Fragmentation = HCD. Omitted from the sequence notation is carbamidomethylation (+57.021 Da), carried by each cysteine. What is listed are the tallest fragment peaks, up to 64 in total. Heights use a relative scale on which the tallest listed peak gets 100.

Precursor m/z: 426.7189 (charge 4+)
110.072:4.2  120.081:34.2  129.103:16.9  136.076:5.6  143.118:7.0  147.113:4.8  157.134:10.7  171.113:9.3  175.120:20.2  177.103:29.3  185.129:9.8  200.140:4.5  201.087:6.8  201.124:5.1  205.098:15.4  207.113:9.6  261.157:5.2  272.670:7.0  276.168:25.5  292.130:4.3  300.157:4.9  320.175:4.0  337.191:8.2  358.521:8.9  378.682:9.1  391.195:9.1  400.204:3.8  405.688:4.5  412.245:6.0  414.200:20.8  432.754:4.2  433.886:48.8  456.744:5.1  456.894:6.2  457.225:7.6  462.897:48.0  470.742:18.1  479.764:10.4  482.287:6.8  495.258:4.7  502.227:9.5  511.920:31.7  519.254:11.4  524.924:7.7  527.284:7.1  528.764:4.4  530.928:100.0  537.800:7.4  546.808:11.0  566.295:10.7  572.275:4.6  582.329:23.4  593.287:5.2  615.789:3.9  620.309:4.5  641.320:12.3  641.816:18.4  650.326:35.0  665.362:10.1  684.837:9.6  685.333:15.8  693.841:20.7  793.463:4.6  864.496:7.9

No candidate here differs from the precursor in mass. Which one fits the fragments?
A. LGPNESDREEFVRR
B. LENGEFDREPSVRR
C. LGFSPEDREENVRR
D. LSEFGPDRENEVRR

C, i.e. LGFSPEDREENVRR. b and y ions matched in the spectrum: 4 for A, 3 for B, 13 for C and 7 for D.

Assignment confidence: near certain, 99%
Peaks accounted for: [(120.081, "imm(F)"), (143.118, "a2+"), (171.113, "b2+"), (175.120, "y1+"), (177.103, "GF-CO internal"), (205.098, "GF internal"), (272.670, "y4++"), (292.130, "GFS internal"), (320.175, "y7+++"), (337.191, "y5++"), (358.521, "y8+++"), (433.886, "y10+++"), (462.897, "y11+++"), (479.764, "y7++"), (511.920, "y12+++"), (528.764, "y8-NH3++"), (530.928, "y13+++"), (593.287, "y9-NH3++"), (641.320, "y10-H2O++"), (641.816, "y10-NH3++"), (650.326, "y10++"), (684.837, "y11-H2O++"), (685.333, "y11-NH3++"), (693.841, "y11++")]